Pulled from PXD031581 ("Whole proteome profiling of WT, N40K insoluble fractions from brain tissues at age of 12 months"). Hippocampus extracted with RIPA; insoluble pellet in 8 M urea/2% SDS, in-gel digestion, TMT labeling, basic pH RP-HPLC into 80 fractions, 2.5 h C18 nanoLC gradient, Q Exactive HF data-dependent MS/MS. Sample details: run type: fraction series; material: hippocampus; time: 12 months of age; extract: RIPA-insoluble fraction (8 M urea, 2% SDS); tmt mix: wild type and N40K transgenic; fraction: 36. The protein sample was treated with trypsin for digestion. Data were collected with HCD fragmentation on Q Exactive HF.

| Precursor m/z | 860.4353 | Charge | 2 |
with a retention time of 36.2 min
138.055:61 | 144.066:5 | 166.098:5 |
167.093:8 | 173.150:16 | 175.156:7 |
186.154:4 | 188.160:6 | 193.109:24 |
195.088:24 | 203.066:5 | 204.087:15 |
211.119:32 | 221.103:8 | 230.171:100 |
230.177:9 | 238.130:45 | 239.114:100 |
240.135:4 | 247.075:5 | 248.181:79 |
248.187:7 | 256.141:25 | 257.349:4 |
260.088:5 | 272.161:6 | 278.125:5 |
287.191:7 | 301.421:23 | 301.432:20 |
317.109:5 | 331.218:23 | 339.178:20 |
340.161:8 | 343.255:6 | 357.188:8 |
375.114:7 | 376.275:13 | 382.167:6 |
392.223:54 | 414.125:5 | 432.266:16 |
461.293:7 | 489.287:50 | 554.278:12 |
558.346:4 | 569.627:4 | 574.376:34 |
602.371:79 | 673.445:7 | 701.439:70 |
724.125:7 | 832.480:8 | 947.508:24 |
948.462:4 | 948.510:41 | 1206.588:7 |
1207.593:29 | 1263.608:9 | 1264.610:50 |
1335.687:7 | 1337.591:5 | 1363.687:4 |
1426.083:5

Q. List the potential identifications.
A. (tmt)-TTGIVMDSGDGVTHT (highly likely, 90%)

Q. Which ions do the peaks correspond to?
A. 230.171 = tag ion | 239.114 = y(2)-H2O+ | 260.088 = int(DSG) | 272.161 = int(TGI) | 317.109 = int(SGDG) | 331.218 = b(1)+ | 340.161 = y(3)-H2O+ | 375.114 = int(DSGD) | 432.266 = b(2)+ | 461.293 = a(3)+ | 489.287 = b(3)+ | 574.376 = a(4)+ | 602.371 = b(4)+ | 673.445 = a(5)+ | 701.439 = b(5)+ | 832.480 = b(6)+ | 947.508 = b(7)+ | 1206.588 = b(10)+ | 1263.608 = b(11)+

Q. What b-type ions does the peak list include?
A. b1, b2, b3, b4, b5, b6, b7, b10 and b11.